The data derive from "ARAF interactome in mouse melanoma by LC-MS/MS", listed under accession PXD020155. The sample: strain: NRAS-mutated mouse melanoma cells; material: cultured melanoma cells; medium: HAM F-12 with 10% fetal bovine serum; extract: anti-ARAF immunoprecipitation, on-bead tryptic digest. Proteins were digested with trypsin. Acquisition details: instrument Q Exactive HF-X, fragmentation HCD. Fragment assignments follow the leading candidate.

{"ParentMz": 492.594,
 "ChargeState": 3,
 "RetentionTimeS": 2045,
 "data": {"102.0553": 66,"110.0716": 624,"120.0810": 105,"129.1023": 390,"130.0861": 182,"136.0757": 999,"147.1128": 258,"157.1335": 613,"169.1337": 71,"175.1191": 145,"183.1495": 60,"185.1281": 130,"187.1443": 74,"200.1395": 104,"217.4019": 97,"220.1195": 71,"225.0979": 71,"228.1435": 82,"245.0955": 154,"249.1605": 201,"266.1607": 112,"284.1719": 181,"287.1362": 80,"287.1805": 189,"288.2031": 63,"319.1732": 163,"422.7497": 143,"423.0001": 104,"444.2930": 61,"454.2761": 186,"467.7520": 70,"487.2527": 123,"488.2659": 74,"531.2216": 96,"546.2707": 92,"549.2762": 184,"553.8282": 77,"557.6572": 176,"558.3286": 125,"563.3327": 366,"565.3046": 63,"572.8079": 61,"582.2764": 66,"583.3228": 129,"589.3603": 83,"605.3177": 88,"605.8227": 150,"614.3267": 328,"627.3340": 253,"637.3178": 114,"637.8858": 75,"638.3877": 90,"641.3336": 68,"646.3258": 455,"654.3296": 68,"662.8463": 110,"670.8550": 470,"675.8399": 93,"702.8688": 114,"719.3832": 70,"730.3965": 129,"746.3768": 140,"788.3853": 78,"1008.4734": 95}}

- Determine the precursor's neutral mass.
  Subtract 1.00728 from the m/z and multiply the result by 3: 1474.760 Da.

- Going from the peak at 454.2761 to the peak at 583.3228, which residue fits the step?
  The gap is 129.0467, which matches glutamate (E), residue mass 129.0426.

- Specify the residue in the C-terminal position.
  K = lysine.

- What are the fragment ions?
  y(1) (147.1128), y(2) (284.1719), y(4) (454.2761), y(5) (583.3228), y(6) (746.3768), y(9)^2+ (572.8079), y(10)^2+ (646.3258), y(11)^2+ (702.8688), b(2) (185.1281), b(4) (488.2659), b(6) (730.3965), y(1)-H2O (129.1023), y(1)-NH3 (130.0861), y(2)-H2O (266.1607), y(5)-H2O (565.3046), y(10)-CH4SO^2+ (614.3267), y(10)-H2O^2+ (637.3178), a(2) (157.1335), int(M(ox)RLE) (546.2707), imm E (102.0553), imm H (110.0716), imm Y (136.0757)

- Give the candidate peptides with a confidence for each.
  {"ALM(ox)RLEYEGLHK": 0.99}